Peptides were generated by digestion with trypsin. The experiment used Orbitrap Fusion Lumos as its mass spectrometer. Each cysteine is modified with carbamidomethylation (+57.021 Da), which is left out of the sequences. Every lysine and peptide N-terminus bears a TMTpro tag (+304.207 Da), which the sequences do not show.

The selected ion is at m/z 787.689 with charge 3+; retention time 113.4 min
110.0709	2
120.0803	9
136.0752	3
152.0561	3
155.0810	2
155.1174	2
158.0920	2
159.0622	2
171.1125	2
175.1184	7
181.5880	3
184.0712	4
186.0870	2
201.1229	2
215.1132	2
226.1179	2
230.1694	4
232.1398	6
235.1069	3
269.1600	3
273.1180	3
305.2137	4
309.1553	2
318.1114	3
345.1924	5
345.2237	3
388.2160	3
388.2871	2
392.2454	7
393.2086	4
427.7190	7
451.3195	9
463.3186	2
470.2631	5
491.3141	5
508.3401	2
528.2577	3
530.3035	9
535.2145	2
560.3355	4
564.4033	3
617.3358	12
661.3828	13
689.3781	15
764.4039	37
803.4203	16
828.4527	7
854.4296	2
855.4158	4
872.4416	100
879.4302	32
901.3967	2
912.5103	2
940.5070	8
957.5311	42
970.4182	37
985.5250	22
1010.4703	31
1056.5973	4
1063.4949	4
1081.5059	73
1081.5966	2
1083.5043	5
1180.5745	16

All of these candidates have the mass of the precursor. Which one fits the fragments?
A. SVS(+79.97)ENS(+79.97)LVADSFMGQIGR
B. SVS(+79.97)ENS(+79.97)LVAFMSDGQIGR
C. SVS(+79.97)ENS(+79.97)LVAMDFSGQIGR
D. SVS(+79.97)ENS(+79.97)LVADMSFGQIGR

Option C. Ion matches (b and y): 10 for A, 10 for B, 13 for C and 11 for D.

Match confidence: 99%
Explained peaks: 1081.5059 [y10] | 764.4039 [y7] | 970.4182 [b6-H3PO4] | 879.4302 [y8] | 1010.4703 [y9] | 803.4203 [b5-H3PO4] | 1180.5745 [y11] | 689.3781 [b4-H3PO4] | 617.3358 [y6] | 530.3035 [y5] | 120.0803 [imm F] | 392.2454 [b1] | 175.1184 [y1] | 232.1398 [y2] | 1083.5043 [b7-H3PO4] | 491.3141 [b2] | 560.3355 [b3-H3PO4] | 305.2137 [cleaved tag] | 1063.4949 [y10-H2O] | 345.2237 [y3] | 235.1069 [int. FS] | 318.1114 [int. AMD] | 273.1180 [int. SGQ] | 186.0870 [int. GQ] | 158.0920 [y1-NH3] | 215.1132 [y2-NH3] | 171.1125 [int. VA] | 901.3967 [b5] | 463.3186 [a2]